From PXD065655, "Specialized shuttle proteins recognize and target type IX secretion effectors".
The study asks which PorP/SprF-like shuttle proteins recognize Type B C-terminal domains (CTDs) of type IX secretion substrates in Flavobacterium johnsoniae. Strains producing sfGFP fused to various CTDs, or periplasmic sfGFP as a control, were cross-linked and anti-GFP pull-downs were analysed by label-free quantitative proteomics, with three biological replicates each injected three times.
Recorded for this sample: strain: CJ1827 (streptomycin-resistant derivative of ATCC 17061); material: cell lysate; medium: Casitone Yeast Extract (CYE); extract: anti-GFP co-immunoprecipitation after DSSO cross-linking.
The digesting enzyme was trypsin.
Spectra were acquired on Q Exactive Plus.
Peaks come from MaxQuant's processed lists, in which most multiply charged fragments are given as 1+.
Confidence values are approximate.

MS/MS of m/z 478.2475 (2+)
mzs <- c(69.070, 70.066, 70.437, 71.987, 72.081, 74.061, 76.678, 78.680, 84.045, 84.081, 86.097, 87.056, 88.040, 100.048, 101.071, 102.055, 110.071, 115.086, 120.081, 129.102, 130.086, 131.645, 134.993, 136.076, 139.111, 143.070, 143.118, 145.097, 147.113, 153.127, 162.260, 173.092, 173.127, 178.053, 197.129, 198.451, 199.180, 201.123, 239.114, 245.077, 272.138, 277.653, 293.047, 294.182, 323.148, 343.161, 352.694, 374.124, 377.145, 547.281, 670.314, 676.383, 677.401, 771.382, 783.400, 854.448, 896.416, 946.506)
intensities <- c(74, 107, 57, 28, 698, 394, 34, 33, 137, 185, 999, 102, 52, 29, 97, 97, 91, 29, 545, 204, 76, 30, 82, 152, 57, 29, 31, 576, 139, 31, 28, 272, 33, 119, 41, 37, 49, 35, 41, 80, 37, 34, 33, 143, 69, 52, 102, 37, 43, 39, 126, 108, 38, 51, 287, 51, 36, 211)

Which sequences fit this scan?
TALDNFFK (0.98)

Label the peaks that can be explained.
74.061 a1
84.081 immonium K-NH3
86.097 immonium L/I
87.056 immonium N
88.040 immonium D
120.081 immonium F
129.102 y1-H2O
130.086 y1-NH3
145.097 a2
147.113 y1
173.092 b2
294.182 y2
343.161 internal-LDN
377.145 internal-DNF
670.314 y5
783.400 y6
854.448 y7

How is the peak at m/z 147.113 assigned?
m/z: 147.113 | Ion: y1 | Description: the last residue (K), charge 1+

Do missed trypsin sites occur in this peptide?
No, none.